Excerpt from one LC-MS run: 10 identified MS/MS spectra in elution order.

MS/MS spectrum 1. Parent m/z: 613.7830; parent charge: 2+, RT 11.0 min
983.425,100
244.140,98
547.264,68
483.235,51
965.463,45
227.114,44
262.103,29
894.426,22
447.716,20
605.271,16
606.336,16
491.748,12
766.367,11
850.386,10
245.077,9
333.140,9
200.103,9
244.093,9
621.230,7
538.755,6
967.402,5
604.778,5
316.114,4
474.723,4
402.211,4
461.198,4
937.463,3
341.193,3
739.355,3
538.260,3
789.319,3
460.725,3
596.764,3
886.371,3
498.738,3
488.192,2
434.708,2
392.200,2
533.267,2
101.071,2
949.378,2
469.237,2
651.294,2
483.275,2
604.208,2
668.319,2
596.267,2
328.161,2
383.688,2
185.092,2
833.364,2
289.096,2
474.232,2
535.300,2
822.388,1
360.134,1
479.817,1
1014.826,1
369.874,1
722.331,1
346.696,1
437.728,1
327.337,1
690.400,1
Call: SRPPPAC(+57.02)QAQD (0.99)
Error: +0.4 ppm
Explained intensity: 89%
Backbone bonds with an ion: 9 of 10
Ion assignments: 262.103 -> y2, 333.140 -> y3, 461.198 -> y4, 621.230 -> y5, 789.319 -> y7, 886.371 -> y8, 983.425 -> y9, 244.140 -> b2, 341.193 -> b3, 535.300 -> b5, 606.336 -> b6, 766.367 -> b7, 383.688 -> b7^2+, 894.426 -> b8, 447.716 -> b8^2+, 965.463 -> b9, 483.235 -> b9^2+, 547.264 -> b10^2+, 244.093 -> y2-18, 245.077 -> y2-17, 316.114 -> y3-17, 604.208 -> y5-17, 227.114 -> b2-17, 474.232 -> b9-18^2+, 474.723 -> b9-17^2+, 538.260 -> b10-18^2+, 538.755 -> b10-17^2+, 937.463 -> a9, 604.778 -> parent-18^2+, 605.271 -> parent-17^2+, 200.103 -> int(QA), 289.096 -> int(C(+57.02)Q), 328.161 -> int(QAQ), 360.134 -> int(AC(+57.02)Q), 488.192 -> int(C(+57.02)QAQ), 651.294 -> int(PPPAC(+57.02)Q), 101.071 -> immonium Q

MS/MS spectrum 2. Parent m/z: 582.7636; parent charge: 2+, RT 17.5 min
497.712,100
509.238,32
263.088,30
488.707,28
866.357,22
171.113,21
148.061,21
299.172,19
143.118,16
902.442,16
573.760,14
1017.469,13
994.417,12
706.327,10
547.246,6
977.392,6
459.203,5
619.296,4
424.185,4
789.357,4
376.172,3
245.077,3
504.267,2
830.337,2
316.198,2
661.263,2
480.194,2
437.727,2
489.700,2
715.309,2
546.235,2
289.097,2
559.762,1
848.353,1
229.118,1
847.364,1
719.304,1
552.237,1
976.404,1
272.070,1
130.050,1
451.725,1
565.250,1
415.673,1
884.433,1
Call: AVQC(+57.02)SDKLDE (0.99)
Error: -0.2 ppm
Explained intensity: 94%
Backbone bonds with an ion: 9 of 9
Ion assignments: 148.061 -> y1, 263.088 -> y2, 376.172 -> y3, 504.267 -> y4, 619.296 -> y5, 706.327 -> y6, 866.357 -> y7, 994.417 -> y8, 497.712 -> y8^2+, 547.246 -> y9^2+, 171.113 -> b2, 299.172 -> b3, 459.203 -> b4, 546.235 -> b5, 661.263 -> b6, 789.357 -> b7, 902.442 -> b8, 451.725 -> b8^2+, 1017.469 -> b9, 509.238 -> b9^2+, 130.050 -> y1-18, 245.077 -> y2-18, 848.353 -> y7-18, 976.404 -> y8-18, 977.392 -> y8-17, 488.707 -> y8-18^2+, 884.433 -> b8-18, 143.118 -> a2, 573.760 -> parent-18^2+, 229.118 -> int(LD), 289.097 -> int(QC(+57.02))

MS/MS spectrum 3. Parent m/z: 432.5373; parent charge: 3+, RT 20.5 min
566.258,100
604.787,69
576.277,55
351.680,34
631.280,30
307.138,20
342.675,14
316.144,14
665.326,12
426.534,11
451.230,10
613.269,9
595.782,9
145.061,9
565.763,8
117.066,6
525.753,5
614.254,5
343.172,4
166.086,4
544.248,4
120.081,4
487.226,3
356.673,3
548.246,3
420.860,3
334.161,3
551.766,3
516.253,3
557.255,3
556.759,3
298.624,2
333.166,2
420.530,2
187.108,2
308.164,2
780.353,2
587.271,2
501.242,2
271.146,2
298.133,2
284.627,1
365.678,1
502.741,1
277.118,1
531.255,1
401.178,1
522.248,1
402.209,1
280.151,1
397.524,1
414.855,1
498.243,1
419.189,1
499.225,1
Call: SGTRNDVDREF (0.99)
Error: -0.1 ppm
Explained intensity: 83%
Backbone bonds with an ion: 10 of 10
Ion assignments: 166.086 -> y1, 451.230 -> y3, 566.258 -> y4, 665.326 -> y5, 333.166 -> y5^2+, 780.353 -> y6, 525.753 -> y8^2+, 576.277 -> y9^2+, 604.787 -> y10^2+, 145.061 -> b2, 402.209 -> b4, 516.253 -> b5, 631.280 -> b6, 316.144 -> b6^2+, 365.678 -> b7^2+, 501.242 -> b9^2+, 565.763 -> b10^2+, 277.118 -> y2-18, 548.246 -> y4-18, 595.782 -> y10-18^2+, 498.243 -> b5-18, 499.225 -> b5-17, 613.269 -> b6-18, 614.254 -> b6-17, 307.138 -> b6-18^2+, 356.673 -> b7-18^2+, 556.759 -> b10-18^2+, 557.255 -> b10-17^2+, 117.066 -> a2, 426.534 -> parent-18^3+, 401.178 -> int(DRE), 487.226 -> int(TRND), 120.081 -> immonium F

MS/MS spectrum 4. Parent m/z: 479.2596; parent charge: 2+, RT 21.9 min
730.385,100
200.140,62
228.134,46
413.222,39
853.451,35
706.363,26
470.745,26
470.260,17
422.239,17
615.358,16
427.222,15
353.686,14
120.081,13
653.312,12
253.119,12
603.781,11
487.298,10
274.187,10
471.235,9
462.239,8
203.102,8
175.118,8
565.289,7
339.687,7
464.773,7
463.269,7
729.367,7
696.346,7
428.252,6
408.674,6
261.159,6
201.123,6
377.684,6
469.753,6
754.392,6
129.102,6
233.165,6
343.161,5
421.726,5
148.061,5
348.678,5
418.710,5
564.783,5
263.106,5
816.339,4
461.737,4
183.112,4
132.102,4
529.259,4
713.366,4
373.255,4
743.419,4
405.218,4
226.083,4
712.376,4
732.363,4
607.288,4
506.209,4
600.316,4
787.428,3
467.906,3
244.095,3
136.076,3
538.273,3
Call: NLDQNVVR (0.99)
Error: +0.7 ppm
Explained intensity: 44%
Backbone bonds with an ion: 7 of 7
Ion assignments: 175.118 -> y1, 274.187 -> y2, 373.255 -> y3, 487.298 -> y4, 615.358 -> y5, 730.385 -> y6, 422.239 -> y7^2+, 228.134 -> b2, 343.161 -> b3, 712.376 -> y6-18, 713.366 -> y6-17, 200.140 -> a2, 470.745 -> parent-17^2+, 244.095 -> int(DQ)

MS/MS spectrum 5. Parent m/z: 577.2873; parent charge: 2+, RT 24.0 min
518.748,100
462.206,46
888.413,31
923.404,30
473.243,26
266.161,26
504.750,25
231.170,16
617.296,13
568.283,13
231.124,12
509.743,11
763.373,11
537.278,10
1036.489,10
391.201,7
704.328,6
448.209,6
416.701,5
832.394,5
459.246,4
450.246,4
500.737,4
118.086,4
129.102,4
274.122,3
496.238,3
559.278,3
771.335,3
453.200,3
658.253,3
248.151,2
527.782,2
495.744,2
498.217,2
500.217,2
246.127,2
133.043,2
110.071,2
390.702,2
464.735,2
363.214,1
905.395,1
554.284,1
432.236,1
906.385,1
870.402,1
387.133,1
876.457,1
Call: KHPSSPEC(+57.02)LV (0.99)
Error: +0.3 ppm
Explained intensity: 77%
Backbone bonds with an ion: 7 of 9
Ion assignments: 118.086 -> y1, 231.170 -> y2, 391.201 -> y3, 617.296 -> y5, 704.328 -> y6, 888.413 -> y8, 266.161 -> b2, 363.214 -> b3, 450.246 -> b4, 537.278 -> b5, 763.373 -> b7, 923.404 -> b8, 462.206 -> b8^2+, 1036.489 -> b9, 518.748 -> b9^2+, 870.402 -> y8-18, 248.151 -> b2-18, 432.236 -> b4-18, 905.395 -> b8-18, 906.385 -> b8-17, 453.200 -> b8-18^2+, 509.743 -> b9-18^2+, 568.283 -> parent-18^2+, 246.127 -> int(C(+57.02)L-28), 274.122 -> int(C(+57.02)L), 387.133 -> int(PEC(+57.02)), 498.217 -> int(PSSPE), 500.217 -> int(PEC(+57.02)L), 658.253 -> int(PSSPEC(+57.02)), 110.071 -> immonium H, 133.043 -> immonium C(cam)

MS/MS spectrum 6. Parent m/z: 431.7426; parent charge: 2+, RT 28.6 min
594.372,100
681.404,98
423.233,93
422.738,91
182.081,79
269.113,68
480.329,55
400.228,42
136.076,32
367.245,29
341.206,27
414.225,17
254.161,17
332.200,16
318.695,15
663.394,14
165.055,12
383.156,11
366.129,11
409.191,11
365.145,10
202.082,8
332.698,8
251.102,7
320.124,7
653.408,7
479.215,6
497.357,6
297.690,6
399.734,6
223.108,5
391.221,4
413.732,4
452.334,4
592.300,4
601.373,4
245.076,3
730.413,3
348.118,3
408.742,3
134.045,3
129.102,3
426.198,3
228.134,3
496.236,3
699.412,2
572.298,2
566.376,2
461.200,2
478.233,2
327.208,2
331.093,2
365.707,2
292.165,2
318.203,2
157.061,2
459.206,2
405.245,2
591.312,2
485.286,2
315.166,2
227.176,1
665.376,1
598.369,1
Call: RPLLNSY (0.99)
Error: -0.2 ppm
Explained intensity: 81%
Backbone bonds with an ion: 5 of 6
Ion assignments: 182.081 -> y1, 269.113 -> y2, 383.156 -> y3, 496.236 -> y4, 254.161 -> b2, 367.245 -> b3, 480.329 -> b4, 594.372 -> b5, 297.690 -> b5^2+, 681.404 -> b6, 341.206 -> b6^2+, 251.102 -> y2-18, 365.145 -> y3-18, 366.129 -> y3-17, 478.233 -> y4-18, 479.215 -> y4-17, 591.312 -> y5-18, 592.300 -> y5-17, 663.394 -> b6-18, 332.200 -> b6-18^2+, 452.334 -> a4, 566.376 -> a5, 653.408 -> a6, 422.738 -> parent-18^2+, 423.233 -> parent-17^2+, 202.082 -> int(NS), 227.176 -> int(LL), 228.134 -> int(LN), 315.166 -> int(LNS), 136.076 -> immonium Y

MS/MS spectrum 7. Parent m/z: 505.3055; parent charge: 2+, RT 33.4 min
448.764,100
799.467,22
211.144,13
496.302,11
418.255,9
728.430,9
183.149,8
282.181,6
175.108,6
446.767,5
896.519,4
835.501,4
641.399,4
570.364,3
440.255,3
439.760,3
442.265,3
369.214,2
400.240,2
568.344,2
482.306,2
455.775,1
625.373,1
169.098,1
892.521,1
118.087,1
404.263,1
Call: LPASAKGPLGV (0.99)
Error: -0.3 ppm
Explained intensity: 98%
Backbone bonds with an ion: 9 of 10
Ion assignments: 118.087 -> y1, 175.108 -> y2, 442.265 -> y5, 570.364 -> y6, 641.399 -> y7, 728.430 -> y8, 799.467 -> y9, 400.240 -> y9^2+, 896.519 -> y10, 448.764 -> y10^2+, 211.144 -> b2, 282.181 -> b3, 369.214 -> b4, 440.255 -> b5, 568.344 -> b6, 625.373 -> b7, 835.501 -> b9, 418.255 -> b9^2+, 892.521 -> b10, 446.767 -> b10^2+, 439.760 -> y10-18^2+, 183.149 -> a2, 496.302 -> parent-18^2+, 169.098 -> int(PA)

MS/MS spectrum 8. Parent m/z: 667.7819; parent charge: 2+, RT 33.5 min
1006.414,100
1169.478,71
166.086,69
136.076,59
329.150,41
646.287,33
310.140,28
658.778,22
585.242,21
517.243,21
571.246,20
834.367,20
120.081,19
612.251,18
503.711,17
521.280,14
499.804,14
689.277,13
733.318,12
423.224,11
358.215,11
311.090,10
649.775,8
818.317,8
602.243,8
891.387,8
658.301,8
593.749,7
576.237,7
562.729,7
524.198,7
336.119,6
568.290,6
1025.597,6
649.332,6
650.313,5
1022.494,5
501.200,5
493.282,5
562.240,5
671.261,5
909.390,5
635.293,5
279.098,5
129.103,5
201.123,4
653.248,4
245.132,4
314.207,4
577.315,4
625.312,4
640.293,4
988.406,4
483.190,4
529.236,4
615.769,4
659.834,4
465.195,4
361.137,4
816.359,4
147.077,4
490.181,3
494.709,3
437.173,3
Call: KDC(+57.02)IESTGDYF (0.99)
Error: -0.3 ppm
Explained intensity: 69%
Backbone bonds with an ion: 7 of 10
Ion assignments: 166.086 -> y1, 329.150 -> y2, 501.200 -> y4, 602.243 -> y5, 689.277 -> y6, 818.317 -> y7, 517.243 -> b4, 646.287 -> b5, 733.318 -> b6, 834.367 -> b7, 891.387 -> b8, 1006.414 -> b9, 503.711 -> b9^2+, 1169.478 -> b10, 585.242 -> b10^2+, 483.190 -> y4-18, 671.261 -> y6-18, 816.359 -> b7-18, 988.406 -> b9-18, 494.709 -> b9-18^2+, 576.237 -> b10-18^2+, 658.778 -> parent-18^2+, 279.098 -> int(DY), 336.119 -> int(GDY), 361.137 -> int(STGD), 120.081 -> immonium F, 136.076 -> immonium Y

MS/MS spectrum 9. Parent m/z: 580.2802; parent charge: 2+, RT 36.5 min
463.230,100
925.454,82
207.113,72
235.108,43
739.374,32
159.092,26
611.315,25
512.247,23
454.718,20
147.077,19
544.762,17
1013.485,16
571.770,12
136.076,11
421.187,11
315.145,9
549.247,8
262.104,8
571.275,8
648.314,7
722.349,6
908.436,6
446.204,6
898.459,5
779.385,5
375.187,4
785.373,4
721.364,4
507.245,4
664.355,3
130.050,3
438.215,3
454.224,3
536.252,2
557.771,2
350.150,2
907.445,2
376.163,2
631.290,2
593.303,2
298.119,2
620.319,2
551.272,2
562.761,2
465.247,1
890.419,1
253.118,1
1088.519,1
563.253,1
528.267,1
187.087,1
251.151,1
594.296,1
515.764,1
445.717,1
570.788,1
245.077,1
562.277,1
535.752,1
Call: AYWQVHLDQ (0.99)
Error: +0.0 ppm
Explained intensity: 93%
Backbone bonds with an ion: 8 of 8
Ion assignments: 147.077 -> y1, 262.104 -> y2, 375.187 -> y3, 512.247 -> y4, 611.315 -> y5, 739.374 -> y6, 925.454 -> y7, 463.230 -> y7^2+, 1088.519 -> y8, 544.762 -> y8^2+, 235.108 -> b2, 421.187 -> b3, 549.247 -> b4, 648.314 -> b5, 785.373 -> b6, 898.459 -> b7, 1013.485 -> b8, 507.245 -> b8^2+, 130.050 -> y1-17, 245.077 -> y2-17, 593.303 -> y5-18, 721.364 -> y6-18, 722.349 -> y6-17, 907.445 -> y7-18, 454.224 -> y7-18^2+, 454.718 -> y7-17^2+, 535.752 -> y8-18^2+, 536.252 -> y8-17^2+, 631.290 -> b5-17, 207.113 -> a2, 620.319 -> a5, 571.275 -> parent-18^2+, 571.770 -> parent-17^2+, 251.151 -> int(HL), 315.145 -> int(WQ), 350.150 -> int(YW), 465.247 -> int(VHLD), 551.272 -> int(WQVH), 136.076 -> immonium Y, 159.092 -> immonium W

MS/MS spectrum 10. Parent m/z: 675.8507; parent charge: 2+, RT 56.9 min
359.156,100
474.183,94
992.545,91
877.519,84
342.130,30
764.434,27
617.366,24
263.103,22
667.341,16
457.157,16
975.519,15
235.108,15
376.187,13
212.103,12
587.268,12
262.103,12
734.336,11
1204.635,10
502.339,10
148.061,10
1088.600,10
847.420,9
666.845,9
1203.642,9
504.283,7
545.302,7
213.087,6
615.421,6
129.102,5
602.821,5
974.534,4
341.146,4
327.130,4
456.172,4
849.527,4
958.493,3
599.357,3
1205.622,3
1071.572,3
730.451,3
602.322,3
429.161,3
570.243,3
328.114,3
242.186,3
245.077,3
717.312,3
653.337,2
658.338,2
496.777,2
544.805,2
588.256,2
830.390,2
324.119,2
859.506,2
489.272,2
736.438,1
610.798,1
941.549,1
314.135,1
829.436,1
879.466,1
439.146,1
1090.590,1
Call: DFLKLFIDPNE (0.99)
Error: +0.1 ppm
Explained intensity: 94%
Backbone bonds with an ion: 9 of 10
Ion assignments: 148.061 -> y1, 262.103 -> y2, 359.156 -> y3, 474.183 -> y4, 587.268 -> y5, 734.336 -> y6, 847.420 -> y7, 975.519 -> y8, 1088.600 -> y9, 544.805 -> y9^2+, 263.103 -> b2, 376.187 -> b3, 504.283 -> b4, 617.366 -> b5, 764.434 -> b6, 877.519 -> b7, 992.545 -> b8, 496.777 -> b8^2+, 545.302 -> b9^2+, 1203.642 -> b10, 602.322 -> b10^2+, 245.077 -> y2-17, 341.146 -> y3-18, 342.130 -> y3-17, 456.172 -> y4-18, 457.157 -> y4-17, 570.243 -> y5-17, 717.312 -> y6-17, 830.390 -> y7-17, 958.493 -> y8-17, 599.357 -> b5-18, 859.506 -> b7-18, 974.534 -> b8-18, 235.108 -> a2, 736.438 -> a6, 849.527 -> a7, 666.845 -> parent-18^2+, 667.341 -> parent-17^2+, 212.103 -> int(PN), 213.087 -> int(DP), 242.186 -> int(LK), 327.130 -> int(DPN), 489.272 -> int(LFID), 502.339 -> int(FLKL), 1204.635 -> b10 isotope

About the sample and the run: Experimental condition: run type: standard. Peptides were fragmented with HCD. Source: synthetic peptides.